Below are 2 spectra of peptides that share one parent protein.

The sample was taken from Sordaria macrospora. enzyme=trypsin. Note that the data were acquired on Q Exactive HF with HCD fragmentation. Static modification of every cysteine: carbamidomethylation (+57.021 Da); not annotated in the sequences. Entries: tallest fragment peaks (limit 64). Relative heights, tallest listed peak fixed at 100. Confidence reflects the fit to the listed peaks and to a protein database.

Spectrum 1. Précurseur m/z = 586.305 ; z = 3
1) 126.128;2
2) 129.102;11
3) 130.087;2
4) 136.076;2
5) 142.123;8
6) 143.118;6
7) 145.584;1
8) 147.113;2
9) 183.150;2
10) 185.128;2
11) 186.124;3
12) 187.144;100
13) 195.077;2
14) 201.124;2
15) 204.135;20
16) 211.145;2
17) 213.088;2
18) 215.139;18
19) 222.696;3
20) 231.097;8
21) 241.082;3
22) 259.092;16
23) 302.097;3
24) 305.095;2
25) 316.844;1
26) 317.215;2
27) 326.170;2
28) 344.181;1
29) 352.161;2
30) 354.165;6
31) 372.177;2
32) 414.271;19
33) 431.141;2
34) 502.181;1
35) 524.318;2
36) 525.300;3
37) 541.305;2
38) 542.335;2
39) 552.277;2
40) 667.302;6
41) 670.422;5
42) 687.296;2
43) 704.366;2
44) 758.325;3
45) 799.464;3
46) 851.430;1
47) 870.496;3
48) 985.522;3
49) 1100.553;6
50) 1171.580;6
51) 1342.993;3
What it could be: {"TIEELADDAEKQPIGK": "99%"}
Assignments:
147.113: y1
204.135: y2
317.215: y3
414.271: y4
542.335: y5
670.422: y6
799.464: y7
870.496: y8
985.522: y9
1100.553: y10
1171.580: y11
215.139: b2
344.181: b3
129.102: y1-H2O
130.087: y1-NH3
186.124: y2-H2O
525.300: y5-NH3
326.170: b3-H2O
187.144: a2
183.150: int PI-CO
185.128: int LA
211.145: int PI
231.097: int EE-CO
241.082: int EE-H2O
259.092: int EE
302.097: int ADD
354.165: int IEE-H2O
372.177: int IEE
431.141: int DDAE
Probable co-eluting peptide: HDVTVDIQFYGHVTK, charge 3, m/z 586.96; its peaks: b3 352.161, y5 541.305, b5 552.277, b6 667.302, y6 704.366

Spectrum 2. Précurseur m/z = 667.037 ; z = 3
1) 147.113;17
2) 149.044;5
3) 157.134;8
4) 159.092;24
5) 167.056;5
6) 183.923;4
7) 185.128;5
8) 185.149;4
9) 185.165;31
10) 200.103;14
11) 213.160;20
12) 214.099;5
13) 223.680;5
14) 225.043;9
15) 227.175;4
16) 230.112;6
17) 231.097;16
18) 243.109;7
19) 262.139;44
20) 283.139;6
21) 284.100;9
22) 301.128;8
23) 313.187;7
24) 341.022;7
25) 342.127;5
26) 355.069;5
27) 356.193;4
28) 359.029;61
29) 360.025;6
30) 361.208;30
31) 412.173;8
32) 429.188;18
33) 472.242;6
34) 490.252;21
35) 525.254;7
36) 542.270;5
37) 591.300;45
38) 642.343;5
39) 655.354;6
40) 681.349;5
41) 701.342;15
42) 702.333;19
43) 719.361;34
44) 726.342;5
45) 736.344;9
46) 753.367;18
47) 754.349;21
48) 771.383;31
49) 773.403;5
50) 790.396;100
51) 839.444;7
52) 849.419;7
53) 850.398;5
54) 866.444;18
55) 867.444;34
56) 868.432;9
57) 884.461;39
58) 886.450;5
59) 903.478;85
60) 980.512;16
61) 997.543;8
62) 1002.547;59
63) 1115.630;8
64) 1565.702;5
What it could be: {"WNQLGTALIVLAQTEVDK": "99%"}
Assignments:
147.113: y1
262.139: y2
361.208: y3
490.252: y4
591.300: y5
719.361: y6
790.396: y7
903.478: y8
1002.547: y9
1115.630: y10
301.128: b2
429.188: b3
542.270: b4
771.383: b7
884.461: b8
997.543: b9
472.242: y4-H2O
701.342: y6-H2O
702.333: y6-NH3
886.450: y8-NH3
284.100: b2-NH3
525.254: b4-NH3
753.367: b7-H2O
754.349: b7-NH3
866.444: b8-H2O
867.444: b8-NH3
980.512: b9-NH3
157.134: int AL-CO
185.128: int AL
185.165: int IV-CO
200.103: int AQ
213.160: int IV
227.175: int LI
230.112: int QT
231.097: int TE
243.109: int NQ
313.187: int LAQ
356.193: int NQL
159.092: W immonium

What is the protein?
Eukaryotic translation initiation factor 2A (SMACR_06419, A0A8S8ZIL4).

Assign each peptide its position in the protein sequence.
TIEELADDAEKQPIGK (112-127), WNQLGTALIVLAQTEVDK (229-246).

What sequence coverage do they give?
A total of 34 of 674 residues (5%).